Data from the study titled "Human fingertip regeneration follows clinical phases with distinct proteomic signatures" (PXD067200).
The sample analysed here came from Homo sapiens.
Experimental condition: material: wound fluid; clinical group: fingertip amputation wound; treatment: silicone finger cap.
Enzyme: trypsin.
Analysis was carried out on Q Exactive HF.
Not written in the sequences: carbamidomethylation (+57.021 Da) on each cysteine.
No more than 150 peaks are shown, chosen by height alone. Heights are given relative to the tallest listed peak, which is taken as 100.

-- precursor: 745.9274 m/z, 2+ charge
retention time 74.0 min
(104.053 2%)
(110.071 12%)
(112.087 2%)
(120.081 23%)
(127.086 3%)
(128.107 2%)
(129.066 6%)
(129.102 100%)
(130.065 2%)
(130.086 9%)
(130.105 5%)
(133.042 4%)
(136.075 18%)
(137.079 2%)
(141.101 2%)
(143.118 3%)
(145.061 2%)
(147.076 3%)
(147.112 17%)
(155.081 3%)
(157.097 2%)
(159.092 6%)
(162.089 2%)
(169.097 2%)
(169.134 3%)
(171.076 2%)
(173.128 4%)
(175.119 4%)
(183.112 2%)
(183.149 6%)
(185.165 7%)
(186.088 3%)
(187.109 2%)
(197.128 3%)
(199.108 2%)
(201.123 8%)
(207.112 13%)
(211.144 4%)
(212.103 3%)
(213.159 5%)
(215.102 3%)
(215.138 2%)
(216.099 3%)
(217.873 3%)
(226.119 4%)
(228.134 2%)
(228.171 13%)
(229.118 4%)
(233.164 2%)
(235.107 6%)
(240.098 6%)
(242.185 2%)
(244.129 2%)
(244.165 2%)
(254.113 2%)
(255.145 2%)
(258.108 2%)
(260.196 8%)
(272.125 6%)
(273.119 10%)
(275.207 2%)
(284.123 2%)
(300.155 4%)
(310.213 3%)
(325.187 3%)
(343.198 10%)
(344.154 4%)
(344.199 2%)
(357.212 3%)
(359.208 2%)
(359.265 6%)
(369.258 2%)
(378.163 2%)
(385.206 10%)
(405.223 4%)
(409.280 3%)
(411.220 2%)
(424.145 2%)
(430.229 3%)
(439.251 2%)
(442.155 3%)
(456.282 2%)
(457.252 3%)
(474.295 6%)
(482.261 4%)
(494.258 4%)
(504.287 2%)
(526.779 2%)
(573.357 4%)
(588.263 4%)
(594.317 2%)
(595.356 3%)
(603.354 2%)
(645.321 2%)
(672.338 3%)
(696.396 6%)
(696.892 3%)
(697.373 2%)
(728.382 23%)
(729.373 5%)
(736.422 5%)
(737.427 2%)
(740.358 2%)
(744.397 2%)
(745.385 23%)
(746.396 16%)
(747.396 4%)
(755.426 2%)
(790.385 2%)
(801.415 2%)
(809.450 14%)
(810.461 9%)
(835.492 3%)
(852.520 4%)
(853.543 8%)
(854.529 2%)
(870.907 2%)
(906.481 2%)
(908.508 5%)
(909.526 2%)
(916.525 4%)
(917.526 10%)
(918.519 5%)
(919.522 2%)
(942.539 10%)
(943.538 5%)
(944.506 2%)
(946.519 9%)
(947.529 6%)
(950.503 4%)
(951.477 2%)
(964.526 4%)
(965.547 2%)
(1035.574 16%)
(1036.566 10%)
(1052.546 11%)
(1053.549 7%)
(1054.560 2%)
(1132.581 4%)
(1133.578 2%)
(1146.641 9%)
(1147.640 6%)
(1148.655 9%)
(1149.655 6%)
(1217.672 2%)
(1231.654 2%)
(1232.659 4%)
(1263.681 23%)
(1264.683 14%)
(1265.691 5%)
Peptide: VKDLAT[Formyl]VYVDVLK 0.90
Modified residues: formylation on T6 | Calculated monoisotopic mass: 1489.8392 Da | Precursor error: +0.7 ppm | Explained intensity: 40% | Bond coverage: 12 of 12 | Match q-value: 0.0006 | Neutral mass: 1489.840 Da
Annotation:
* 147.112 = y1
* 260.196 = y2
* 359.265 = y3
* 474.295 = y4
* 573.357 = y5
* 736.422 = y6
* 835.492 = y7
* 964.526 = y8
* 1035.574 = y9
* 1148.655 = y10
* 1263.681 = y11
* 696.396 = y12++
* 228.171 = b2
* 343.198 = b3
* 456.282 = b4
* 755.426 = b7
* 1132.581 = b10
* 1231.654 = b11
* 129.102 = y1-H2O
* 130.086 = y1-NH3
* 242.185 = y2-H2O
* 946.519 = y8-H2O
* 211.144 = b2-NH3
* 325.187 = b3-H2O
* 439.251 = b4-NH3
* 300.155 = DLA internal
* 357.212 = KDL internal
* 378.163 = YVD internal
* 136.075 = Imm-Y
* 130.105 = y1-H2O isotope
* 137.079 = Imm-Y isotope
* 344.199 = b3 isotope
* 696.892 = y12++ isotope
* 737.427 = y6 isotope
* 947.529 = y8-H2O isotope
* 1133.578 = b10 isotope
* 1149.655 = y10 isotope
* 1264.683 = y11 isotope
* 1265.691 = y11 2nd isotope